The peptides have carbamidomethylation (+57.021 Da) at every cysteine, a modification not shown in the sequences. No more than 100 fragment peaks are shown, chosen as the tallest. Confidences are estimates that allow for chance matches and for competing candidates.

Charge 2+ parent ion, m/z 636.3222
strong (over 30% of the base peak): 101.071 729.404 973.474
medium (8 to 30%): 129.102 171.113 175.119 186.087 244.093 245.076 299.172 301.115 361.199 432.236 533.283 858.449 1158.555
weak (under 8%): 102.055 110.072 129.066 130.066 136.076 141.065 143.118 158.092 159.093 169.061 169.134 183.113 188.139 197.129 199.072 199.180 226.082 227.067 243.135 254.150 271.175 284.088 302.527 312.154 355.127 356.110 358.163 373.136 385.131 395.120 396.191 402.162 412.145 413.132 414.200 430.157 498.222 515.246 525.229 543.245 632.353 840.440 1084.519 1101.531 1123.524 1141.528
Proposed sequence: IGQDEPVTAWR
Assignment confidence: 0.99
Not ruled out: nothing close
Modified residues: none | Formula: C56H86N16O18 | Error: -0.6 ppm | Cleavages seen: 10 of 10 | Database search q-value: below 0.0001 | Residues the ladder does not order: none
Ions assigned:
m/z 101.07: immonium Q
m/z 102.06: immonium E
m/z 143.12: a2
m/z 158.09: y1-NH3
m/z 159.09: immonium W
m/z 169.13: int. PV-CO
m/z 171.11: b2
m/z 175.12: y1
m/z 186.09: int. GQ
m/z 197.13: int. PV
m/z 227.07: int. DE-H2O
m/z 244.09: int. QD
m/z 245.08: int. DE
m/z 271.18: a3
m/z 299.17: b3
m/z 301.12: int. GQD
m/z 355.13: int. QDE-H2O
m/z 361.20: y2
m/z 373.14: int. QDE
m/z 396.19: b4-H2O
m/z 414.20: b4
m/z 430.16: int. GQDE
m/z 432.24: y3
m/z 515.25: a5
m/z 525.23: b5-H2O
m/z 533.28: y4
m/z 543.25: b5
m/z 632.35: y5
m/z 729.40: y6
m/z 840.44: y7-H2O
m/z 858.45: y7
m/z 973.47: y8
m/z 1101.53: y9
m/z 1141.53: y10-NH3
m/z 1158.56: y10

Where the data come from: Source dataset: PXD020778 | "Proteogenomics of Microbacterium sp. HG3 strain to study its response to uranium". The material is from Microbacterium sp. Experimental condition: strain: HG3. Digestion of the proteins employed trypsin. Instrument = Q Exactive HF.